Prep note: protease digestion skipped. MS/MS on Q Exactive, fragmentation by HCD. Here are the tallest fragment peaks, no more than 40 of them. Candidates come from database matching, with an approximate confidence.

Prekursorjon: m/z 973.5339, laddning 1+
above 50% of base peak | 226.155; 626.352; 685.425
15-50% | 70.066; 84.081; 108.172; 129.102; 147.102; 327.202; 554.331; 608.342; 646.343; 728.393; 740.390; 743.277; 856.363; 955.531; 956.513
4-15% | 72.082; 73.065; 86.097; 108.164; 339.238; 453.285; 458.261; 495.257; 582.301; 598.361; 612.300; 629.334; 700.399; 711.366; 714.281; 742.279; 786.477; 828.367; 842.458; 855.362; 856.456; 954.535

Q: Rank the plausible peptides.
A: KESIGNVQV 98%

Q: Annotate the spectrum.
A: 72.08: imm V, 84.08: imm K-NH3, 86.10: imm L/I, 327.20: y3-H2O, 458.26: b4, 612.30: b6-NH3, 629.33: b6, 700.40: a7, 711.37: b7-NH3, 728.39: b7, 856.46: b8, 955.53: precursor-H2O, 956.51: precursor-NH3
Probable second peptide in the scan: GETPKINTL (1+, m/z 972.54): 626.35: b6, 685.43: y6, 740.39: b7, 786.48: y7